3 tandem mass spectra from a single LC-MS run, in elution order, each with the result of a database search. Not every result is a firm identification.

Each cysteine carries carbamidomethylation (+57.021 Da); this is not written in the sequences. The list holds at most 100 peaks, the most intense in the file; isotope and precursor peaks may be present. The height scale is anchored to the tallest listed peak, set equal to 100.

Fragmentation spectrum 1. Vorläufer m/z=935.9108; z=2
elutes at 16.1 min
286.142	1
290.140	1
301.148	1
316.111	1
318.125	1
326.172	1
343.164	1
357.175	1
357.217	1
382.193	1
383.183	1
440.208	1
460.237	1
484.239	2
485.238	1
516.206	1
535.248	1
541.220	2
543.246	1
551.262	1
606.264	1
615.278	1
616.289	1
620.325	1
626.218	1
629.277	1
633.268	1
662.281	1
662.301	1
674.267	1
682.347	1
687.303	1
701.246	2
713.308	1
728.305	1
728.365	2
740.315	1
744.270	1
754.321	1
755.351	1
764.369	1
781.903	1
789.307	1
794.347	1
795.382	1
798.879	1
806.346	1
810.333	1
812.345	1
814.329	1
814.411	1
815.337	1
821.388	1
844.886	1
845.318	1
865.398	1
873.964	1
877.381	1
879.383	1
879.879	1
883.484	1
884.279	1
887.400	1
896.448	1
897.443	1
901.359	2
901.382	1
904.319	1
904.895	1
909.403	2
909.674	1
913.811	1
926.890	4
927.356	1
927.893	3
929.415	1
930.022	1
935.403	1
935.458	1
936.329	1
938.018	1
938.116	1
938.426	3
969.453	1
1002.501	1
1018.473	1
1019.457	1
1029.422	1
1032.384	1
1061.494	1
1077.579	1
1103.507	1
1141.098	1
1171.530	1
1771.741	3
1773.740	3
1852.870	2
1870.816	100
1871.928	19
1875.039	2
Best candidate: VPEGTMLNGASLCPQCH - high
Modifications: only the fixed ones
Backbone bonds with an ion: 12 of 16
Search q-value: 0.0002
From protein: Vitamin B12-dependent ribonucleotide reductase (Amuc_1970, B2UNR7)
Stretches of unproven order: P2-E3, G9-A10, P14-Q15, C16-H17
What each peak is:
316.111 y2
541.220 y4
701.246 y5
814.329 y6
901.359 y7
1029.422 y9
1771.741 y16
326.172 b3
383.183 b4
484.239 b5
615.278 b6
728.365 b7
877.381 y16-H2O++
1870.816 precursor
485.238 b5 isotope

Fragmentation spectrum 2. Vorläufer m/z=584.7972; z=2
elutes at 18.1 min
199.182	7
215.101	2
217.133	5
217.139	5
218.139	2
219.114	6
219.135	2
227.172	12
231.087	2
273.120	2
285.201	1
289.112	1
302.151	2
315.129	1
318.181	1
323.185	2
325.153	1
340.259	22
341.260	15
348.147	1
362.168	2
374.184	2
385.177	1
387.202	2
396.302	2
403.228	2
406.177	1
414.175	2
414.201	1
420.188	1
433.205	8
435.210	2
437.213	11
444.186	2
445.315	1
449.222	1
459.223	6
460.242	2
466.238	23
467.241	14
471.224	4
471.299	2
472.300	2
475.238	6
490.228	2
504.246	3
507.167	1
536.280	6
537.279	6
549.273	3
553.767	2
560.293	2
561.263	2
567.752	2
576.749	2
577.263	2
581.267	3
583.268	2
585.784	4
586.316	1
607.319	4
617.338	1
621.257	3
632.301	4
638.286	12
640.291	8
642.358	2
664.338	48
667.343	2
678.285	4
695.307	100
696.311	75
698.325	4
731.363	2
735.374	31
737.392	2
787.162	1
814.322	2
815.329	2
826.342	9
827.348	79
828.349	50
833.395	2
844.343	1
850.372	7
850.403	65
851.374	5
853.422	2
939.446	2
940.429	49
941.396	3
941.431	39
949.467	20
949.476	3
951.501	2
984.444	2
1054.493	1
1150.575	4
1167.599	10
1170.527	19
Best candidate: AFVDAGAVFDR isolated at M+1 - high
Modifications: none
Backbone bonds with an ion: 7 of 10
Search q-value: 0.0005
From protein: Uncharacterized protein (Amuc_1786, B2UMP8)
Stretches of unproven order: A1-F2, F9-R11
What each peak is:
437.213 y3
536.280 y4
607.319 y5
664.338 y6
735.374 y7
850.403 y8
949.476 y9
475.238 y9++
219.114 b2
318.181 b3
433.205 b4
504.246 b5
561.263 b6
632.301 b7
731.363 b8
273.120 y2-NH3
420.188 y3-NH3
466.238 y9-H2O++
315.129 internal DAGA
362.168 internal FVD
537.279 y4 isotope

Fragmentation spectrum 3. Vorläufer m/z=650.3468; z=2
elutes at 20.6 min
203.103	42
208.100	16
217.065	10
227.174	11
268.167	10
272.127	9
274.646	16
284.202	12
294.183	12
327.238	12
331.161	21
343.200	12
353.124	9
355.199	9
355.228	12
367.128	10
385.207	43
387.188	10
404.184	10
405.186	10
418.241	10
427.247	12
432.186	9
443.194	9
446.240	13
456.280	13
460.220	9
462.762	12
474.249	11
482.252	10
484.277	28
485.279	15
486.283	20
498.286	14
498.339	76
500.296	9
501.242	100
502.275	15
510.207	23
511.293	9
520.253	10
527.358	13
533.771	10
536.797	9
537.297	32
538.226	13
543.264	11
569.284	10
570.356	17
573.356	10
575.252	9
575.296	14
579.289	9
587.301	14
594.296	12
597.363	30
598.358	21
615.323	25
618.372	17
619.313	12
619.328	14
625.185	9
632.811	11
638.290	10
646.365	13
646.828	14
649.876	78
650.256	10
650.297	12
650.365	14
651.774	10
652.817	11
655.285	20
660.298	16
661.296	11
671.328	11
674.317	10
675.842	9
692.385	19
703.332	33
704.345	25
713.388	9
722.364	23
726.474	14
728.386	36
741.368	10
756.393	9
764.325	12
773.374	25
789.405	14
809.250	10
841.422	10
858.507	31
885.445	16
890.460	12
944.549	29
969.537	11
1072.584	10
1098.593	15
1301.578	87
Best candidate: IVAAELPFQQPS - moderate
What each peak is:
203.103 y2
331.161 y3
703.332 y6
284.202 b3
355.228 b4
484.277 b5
597.363 b6
969.537 b9
327.238 a4
456.280 a5
485.279 b5 isotope

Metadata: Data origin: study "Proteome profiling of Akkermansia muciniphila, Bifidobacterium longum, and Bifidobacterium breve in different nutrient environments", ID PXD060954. Origin (species): Akkermansia muciniphila ATCC BAA-835. Digested with trypsin. The instrument was timsTOF Pro.